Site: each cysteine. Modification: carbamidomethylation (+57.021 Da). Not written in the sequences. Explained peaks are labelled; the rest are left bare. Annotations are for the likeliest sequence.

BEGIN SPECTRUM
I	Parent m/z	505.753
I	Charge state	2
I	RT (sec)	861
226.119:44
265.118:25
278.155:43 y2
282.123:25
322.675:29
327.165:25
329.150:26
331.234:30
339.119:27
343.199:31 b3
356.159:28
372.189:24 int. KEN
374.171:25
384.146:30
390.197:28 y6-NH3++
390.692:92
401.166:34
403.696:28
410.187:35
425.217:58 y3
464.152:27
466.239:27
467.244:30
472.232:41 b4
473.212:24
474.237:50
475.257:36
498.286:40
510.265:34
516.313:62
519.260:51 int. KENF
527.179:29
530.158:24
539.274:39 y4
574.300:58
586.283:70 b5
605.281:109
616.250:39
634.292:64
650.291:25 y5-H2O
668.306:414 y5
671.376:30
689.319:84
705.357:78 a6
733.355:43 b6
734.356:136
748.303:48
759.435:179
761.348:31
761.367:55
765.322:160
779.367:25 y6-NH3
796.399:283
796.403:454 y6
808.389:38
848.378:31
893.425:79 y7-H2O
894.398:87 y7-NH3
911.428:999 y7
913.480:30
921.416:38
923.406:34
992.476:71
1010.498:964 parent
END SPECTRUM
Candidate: VDKENFMK (very high)
Explained intensity: 60%
Cleavages seen: 6 of 7
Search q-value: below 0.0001
Measured neutral mass: 1009.491 Da
Order not fixed by the main ion series: M7-K8

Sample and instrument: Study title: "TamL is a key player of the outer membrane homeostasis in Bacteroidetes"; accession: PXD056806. The sample was prepared from Flavobacterium johnsoniae. The proteins underwent trypsin digestion. Acquisition instrument: timsTOF Pro.